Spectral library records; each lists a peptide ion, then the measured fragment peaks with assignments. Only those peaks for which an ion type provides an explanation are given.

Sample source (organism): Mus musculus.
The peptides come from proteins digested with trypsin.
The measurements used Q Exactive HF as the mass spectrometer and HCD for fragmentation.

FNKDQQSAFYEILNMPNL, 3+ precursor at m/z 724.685
Masse 1358.588 Int. 0.04 = b11
Masse 1066.491 Int. 0.05 = b9
Masse 919.425 Int. 0.05 = b8
Masse 633.307 Int. 0.03 = b5
Masse 505.238 Int. 0.04 = b4
Masse 440.182 Int. 0.06 = int. FYE
Masse 406.199 Int. 0.04 = int. YEI
Masse 343.197 Int. 0.46 = y3
Masse 343.145 Int. 0.04 = int. NMP
Masse 341.218 Int. 0.05 = int. ILN
Masse 326.171 Int. 0.12 = y3-NH3
Masse 325.188 Int. 0.06 = y3-H2O
Masse 311.139 Int. 0.08 = int. FY
Masse 293.112 Int. 0.17 = int. YE
Masse 283.144 Int. 0.09 = int. FY-CO
Masse 262.119 Int. 0.06 = b2
Masse 246.145 Int. 0.09 = y2
Masse 246.092 Int. 0.03 = int. NM
Masse 244.094 Int. 0.04 = int. DQ
Masse 229.118 Int. 0.07 = y2-NH3
Masse 228.135 Int. 0.13 = y2-H2O
Masse 212.102 Int. 0.38 = int. PN
Masse 184.108 Int. 0.09 = int. PN-CO
Masse 136.075 Int. 0.46 = imm(Y)
Masse 132.102 Int. 0.06 = y1
Masse 120.081 Int. 1.00 = imm(F)
Masse 104.053 Int. 0.09 = imm(M)
Masse 102.055 Int. 0.08 = imm(E)
Masse 101.071 Int. 0.09 = imm(Q)
Probability: 0.99